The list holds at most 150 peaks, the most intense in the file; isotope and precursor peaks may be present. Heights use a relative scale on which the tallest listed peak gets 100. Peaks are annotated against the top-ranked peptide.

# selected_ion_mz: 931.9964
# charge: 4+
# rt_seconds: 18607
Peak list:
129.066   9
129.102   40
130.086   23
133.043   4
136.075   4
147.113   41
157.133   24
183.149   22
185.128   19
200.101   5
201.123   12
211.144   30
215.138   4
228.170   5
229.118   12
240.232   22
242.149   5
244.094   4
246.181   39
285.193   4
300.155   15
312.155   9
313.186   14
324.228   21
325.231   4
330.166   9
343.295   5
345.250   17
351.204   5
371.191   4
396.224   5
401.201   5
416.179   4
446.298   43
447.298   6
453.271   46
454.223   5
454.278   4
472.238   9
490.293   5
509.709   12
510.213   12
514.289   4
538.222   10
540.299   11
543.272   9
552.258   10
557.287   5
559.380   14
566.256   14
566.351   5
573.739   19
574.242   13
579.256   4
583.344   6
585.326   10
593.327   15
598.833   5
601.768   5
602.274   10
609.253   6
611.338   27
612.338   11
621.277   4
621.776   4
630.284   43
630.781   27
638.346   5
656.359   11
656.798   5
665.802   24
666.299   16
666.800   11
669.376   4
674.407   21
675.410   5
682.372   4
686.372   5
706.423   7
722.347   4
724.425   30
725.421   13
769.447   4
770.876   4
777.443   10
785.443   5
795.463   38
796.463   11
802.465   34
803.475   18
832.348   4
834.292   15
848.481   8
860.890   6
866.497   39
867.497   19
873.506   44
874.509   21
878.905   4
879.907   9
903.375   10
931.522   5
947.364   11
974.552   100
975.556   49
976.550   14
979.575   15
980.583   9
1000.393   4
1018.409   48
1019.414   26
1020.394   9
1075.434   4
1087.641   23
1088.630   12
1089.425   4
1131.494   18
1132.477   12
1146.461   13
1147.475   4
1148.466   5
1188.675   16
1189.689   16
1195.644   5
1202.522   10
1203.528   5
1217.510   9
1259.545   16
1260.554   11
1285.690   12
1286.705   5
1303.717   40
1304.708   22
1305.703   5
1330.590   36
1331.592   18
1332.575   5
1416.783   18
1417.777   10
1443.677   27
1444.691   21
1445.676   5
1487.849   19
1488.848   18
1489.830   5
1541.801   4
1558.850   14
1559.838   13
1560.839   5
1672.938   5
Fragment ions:
* 129.066 = int(AG)
* 129.102 = y1-H2O+
* 130.086 = y1-NH3+
* 133.043 = C(cam) immonium
* 147.113 = y1+
* 157.133 = a2+
* 183.149 = int(LP-CO)
* 185.128 = b2+
* 200.101 = int(AQ)
* 201.123 = int(TV)
* 211.144 = int(LP)
* 215.138 = y4-NH3++
* 228.170 = y2-H2O+
* 229.118 = int(DL)
* 242.149 = int(LAG)
* 244.094 = int(QD)
* 246.181 = y2+
* 300.155 = int(ADL)
* 312.155 = int(LES-H2O)
* 313.186 = int(LAGA)
* 324.228 = int(LPI)
* 325.231 = int(LPI) iso1
* 330.166 = int(LES)
* 345.250 = y3+
* 371.191 = int(ADLA)
* 401.201 = int(LESA)
* 416.179 = int(TAQD)
* 446.298 = y4+
* 447.298 = y4+ iso1
* 453.271 = int(PILE)
* 454.278 = int(PILE) iso1
* 509.709 = b9++
* 510.213 = b9++ iso1
* 540.299 = int(PILES)
* 557.287 = b5+
* 559.380 = y5+
* 566.256 = b10++
* 601.768 = b11++
* 611.338 = int(PILESA)
* 612.338 = int(PILESA) iso1
* 621.277 = b12-H2O++
* 621.776 = b12-NH3++
* 630.284 = b12++
* 630.781 = b12++ iso1
* 656.798 = b13-H2O++
* 665.802 = b13++
* 666.299 = b13++ iso1
* 666.800 = b13++ iso2
* 674.407 = y6+
* 675.410 = y6+ iso1
* 722.347 = b14++
* 770.876 = b15++
* 785.443 = y7-NH3+
* 802.465 = y7+
* 803.475 = y7+ iso1
* 832.348 = b7+
* 873.506 = y8+
* 874.509 = y8+ iso1
* 903.375 = b8+
* 974.552 = y9+
* 975.556 = y9+ iso1
* 1000.393 = b9-H2O+
* 1018.409 = b9+
* 1019.414 = b9+ iso1
* 1087.641 = y10+
* 1131.494 = b10+
* 1188.675 = y11+
* 1189.689 = y23-NH3++
* 1202.522 = b11+
* 1203.528 = b11+ iso1
* 1259.545 = b12+
* 1260.554 = b12+ iso1
* 1285.690 = y12-H2O+
* 1303.717 = y12+
* 1330.590 = b13+
* 1331.592 = b13+ iso1
* 1416.783 = y13+
* 1417.777 = y13+ iso1
* 1443.677 = b14+
* 1444.691 = b14+ iso1
* 1487.849 = y14+
* 1488.848 = y14+ iso1
* 1558.850 = y15+
Assignment: AIKDEC(cam)DADLAGALPILESALAALDTLTAQDITVVK, probability 99%
PTMs: carbamidomethylation on C6 | Monoisotopic mass: 3723.9492 Da | Precursor mass error: +2.0 ppm | From protein: Dynein axonemal heavy chain 7 (DNAH7, Q8WXX0) | Location: 2660-2695 | Taxon: Homo sapiens | Measured neutral mass: 3723.956 Da | Order not fixed by the main ion series: A1-I2, K3-E5, C6-D7, I16-L21

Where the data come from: The sample is from Homo sapiens. Experimental condition: material: ejaculated spermatozoa. Digest: trypsin. Ions fragmented via HCD.